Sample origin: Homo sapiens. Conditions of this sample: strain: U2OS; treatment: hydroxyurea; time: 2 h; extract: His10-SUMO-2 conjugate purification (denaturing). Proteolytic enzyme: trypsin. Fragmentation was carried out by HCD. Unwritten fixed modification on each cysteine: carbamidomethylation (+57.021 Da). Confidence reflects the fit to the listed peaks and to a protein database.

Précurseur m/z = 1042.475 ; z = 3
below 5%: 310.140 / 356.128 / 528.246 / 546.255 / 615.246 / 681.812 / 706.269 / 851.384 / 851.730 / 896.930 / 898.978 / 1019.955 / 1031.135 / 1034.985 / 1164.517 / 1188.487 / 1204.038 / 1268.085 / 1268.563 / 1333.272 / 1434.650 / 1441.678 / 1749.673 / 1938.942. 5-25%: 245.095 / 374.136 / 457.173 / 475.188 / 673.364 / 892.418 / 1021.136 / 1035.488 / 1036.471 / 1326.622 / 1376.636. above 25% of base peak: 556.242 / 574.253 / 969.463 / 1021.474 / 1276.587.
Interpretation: M(+15.99)PETVPQEEMPGPPLNSESGEEAPTGRDK
Posterior probability: 90%
Elemental formula: C129H205N35O51S2 | Explained intensity: 81% | Cleavages seen: 9 of 28 | Source protein: DNA-directed RNA polymerase I subunit RPA34 (POLR1G, O15446) | Taxon: Homo sapiens | Order taken from the database: M1-P2, P6-E9, P11-G12, P13-N16, S17-A23, P24-K29
Annotated peaks: 673.364 y6, 681.812 y13²⁺, 892.418 y17²⁺, 969.463 y19²⁺, 1034.985 y20²⁺, 1276.587 y24²⁺, 1376.636 y26²⁺, 245.095 b2, 374.136 b3, 475.188 b4, 574.253 b5, 1188.487 b10, 1268.085 y24-NH3²⁺, 310.140 b3-CH4SO, 356.128 b3-H2O, 457.173 b4-H2O, 556.242 b5-H2O, 546.255 a5, 1021.136 prec-CH4SO³⁺, 1036.471 prec-H2O³⁺, 615.246 internal PQEEM, 1021.474 prec-CH4SO³⁺ iso1